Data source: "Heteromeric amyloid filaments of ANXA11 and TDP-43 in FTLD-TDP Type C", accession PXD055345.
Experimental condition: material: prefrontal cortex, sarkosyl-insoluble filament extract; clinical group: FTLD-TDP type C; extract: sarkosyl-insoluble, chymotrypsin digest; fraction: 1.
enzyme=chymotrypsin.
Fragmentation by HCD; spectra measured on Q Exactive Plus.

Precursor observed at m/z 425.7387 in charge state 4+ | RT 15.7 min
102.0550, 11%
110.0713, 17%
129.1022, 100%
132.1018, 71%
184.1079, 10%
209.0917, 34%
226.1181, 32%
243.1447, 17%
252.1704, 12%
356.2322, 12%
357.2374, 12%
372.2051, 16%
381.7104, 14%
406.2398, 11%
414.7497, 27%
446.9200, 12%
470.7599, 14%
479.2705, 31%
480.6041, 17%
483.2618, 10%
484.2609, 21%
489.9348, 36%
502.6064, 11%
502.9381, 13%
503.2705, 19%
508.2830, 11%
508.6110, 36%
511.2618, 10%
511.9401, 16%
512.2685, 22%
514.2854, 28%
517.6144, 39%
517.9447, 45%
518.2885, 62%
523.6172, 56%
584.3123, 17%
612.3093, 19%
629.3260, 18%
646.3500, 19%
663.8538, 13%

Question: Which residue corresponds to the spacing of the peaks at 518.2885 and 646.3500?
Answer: A difference of 128.0615 is observed; it matches glutamine (Q), residue mass 128.0586.

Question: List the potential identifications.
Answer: NKLKTKDEPQRETL, very strong

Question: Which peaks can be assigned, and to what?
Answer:
102.0550,immonium E
132.1018,y1
226.1181,b2-NH3
243.1447,b2
356.2322,b3
357.2374,b6²⁺
372.2051,y6²⁺
406.2398,b7-NH3²⁺
414.7497,b7²⁺
446.9200,b11³⁺
470.7599,b8-NH3²⁺
479.2705,b8²⁺
489.9348,b12³⁺
511.2618,int. EPQR
518.2885,y4
523.6172,b13³⁺
612.3093,int. PQRET
629.3260,y5-NH3
646.3500,y5
663.8538,y11-H2O²⁺